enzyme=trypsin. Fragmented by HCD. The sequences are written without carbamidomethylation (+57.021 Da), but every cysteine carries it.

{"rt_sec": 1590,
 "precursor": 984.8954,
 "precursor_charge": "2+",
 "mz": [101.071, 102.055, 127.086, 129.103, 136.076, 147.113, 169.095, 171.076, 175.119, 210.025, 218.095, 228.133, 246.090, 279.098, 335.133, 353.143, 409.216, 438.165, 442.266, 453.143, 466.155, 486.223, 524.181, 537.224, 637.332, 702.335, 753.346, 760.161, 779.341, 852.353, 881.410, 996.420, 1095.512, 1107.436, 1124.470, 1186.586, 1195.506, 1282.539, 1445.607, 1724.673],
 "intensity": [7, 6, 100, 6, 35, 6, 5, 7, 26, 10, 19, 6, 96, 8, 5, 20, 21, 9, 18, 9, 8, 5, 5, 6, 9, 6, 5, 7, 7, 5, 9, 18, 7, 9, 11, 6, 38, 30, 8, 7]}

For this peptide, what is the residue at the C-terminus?
Arginine, written R.

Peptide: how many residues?
Residues: 16.

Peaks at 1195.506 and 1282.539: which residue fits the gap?
The two peaks differ by 87.033; this matches serine (S), residue mass 87.032.

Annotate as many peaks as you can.
175.119: y1 +R
409.216: y3 +SF
637.332: y5 +EV
881.410: y7 +ED
996.420: y8 +D
1124.470: y9 +Q
1195.506: y10 +A
1282.539: y11 +S
1445.607: y12 +Y
246.090: b2 +[Carbamyl]-AM
524.181: b4 +YD
1107.436: y9-NH3
218.095: a2
279.098: YD internal
101.071: imm. Q
102.055: imm. E
136.076: imm. Y

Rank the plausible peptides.
[Carbamyl]-AMYDYSAQDEDEVSFR
Conf.: almost certain, 99%

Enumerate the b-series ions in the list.
b2 and b4.

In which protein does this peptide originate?
Nebulette (NEBL, O76041), residues 961 to 976.

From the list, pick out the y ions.
y1, y3, y5, y7, y8, y9, y10, y11 and y12.

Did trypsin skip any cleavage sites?
No missed sites.